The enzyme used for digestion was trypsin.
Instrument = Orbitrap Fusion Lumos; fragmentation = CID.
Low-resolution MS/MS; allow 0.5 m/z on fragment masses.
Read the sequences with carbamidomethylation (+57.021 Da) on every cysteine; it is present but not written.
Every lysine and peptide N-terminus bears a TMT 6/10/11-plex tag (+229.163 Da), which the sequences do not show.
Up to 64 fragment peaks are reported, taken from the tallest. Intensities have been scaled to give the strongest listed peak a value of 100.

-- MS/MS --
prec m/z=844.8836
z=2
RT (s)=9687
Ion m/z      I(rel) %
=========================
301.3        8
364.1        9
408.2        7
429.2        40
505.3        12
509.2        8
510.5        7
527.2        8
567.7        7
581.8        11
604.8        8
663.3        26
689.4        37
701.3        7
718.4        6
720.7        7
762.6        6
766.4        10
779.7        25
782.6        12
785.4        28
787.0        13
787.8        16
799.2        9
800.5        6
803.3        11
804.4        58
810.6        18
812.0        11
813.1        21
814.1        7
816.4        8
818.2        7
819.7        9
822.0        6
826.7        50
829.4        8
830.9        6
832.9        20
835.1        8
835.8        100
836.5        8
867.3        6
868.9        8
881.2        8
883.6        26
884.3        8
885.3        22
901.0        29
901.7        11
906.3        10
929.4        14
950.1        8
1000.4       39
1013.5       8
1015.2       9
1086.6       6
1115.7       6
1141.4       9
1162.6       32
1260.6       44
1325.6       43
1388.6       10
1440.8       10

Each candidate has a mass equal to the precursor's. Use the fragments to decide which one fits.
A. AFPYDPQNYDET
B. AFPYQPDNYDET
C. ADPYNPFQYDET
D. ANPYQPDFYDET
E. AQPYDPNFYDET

Option E, AQPYDPNFYDET.

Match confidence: 99%
Interpreted peaks: 364.1 y3, 527.2 y4, 885.3 y7, 1000.4 y8, 1260.6 y10, 1388.6 y11, 301.3 b1, 429.2 b2, 689.4 b4, 804.4 b5, 1162.6 b8, 1325.6 b9, 1440.8 b10, 867.3 y7-H2O, 835.8 p-H2O(2+)